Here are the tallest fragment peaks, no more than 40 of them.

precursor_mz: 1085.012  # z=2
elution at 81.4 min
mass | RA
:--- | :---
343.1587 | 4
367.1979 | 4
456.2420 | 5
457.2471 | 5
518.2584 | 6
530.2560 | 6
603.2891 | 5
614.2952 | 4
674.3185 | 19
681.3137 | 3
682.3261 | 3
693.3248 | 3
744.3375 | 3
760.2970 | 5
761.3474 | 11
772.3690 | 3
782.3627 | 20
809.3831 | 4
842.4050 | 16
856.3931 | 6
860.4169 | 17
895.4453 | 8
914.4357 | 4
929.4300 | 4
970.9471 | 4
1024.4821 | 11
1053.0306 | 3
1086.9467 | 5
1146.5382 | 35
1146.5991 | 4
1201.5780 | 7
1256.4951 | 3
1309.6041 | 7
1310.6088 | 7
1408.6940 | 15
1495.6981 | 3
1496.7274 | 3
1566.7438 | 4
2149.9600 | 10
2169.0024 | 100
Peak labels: {"367.1979": "y(3)", "530.2560": "y(4)", "693.3248": "y(5)", "1146.5382": "y(9)", "1309.6041": "y(10)", "1408.6940": "y(11)", "1495.6981": "y(12)", "1566.7438": "y(13)", "970.9471": "y(16)^2", "343.1587": "b(3)", "456.2420": "b(4)", "603.2891": "b(5)", "674.3185": "b(6)", "761.3474": "b(7)", "860.4169": "b(8)", "744.3375": "b(7)-NH3", "842.4050": "b(8)-H2O", "2169.0024": "precursor", "1310.6088": "y(10) isotope"}
Interpretation: DINLM(ox)ASVYPELNYYGYK (99%)
Chemical formula: C100H145N21O31S
Calculated monoisotopic mass: 2168.0136 Da
Bonds covered: 11 of 17
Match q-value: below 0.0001
Neutral mass: 2168.009 Da

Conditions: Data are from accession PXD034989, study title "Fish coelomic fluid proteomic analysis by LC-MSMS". The digest was prepared with trypsin. Acquired on timsTOF Pro.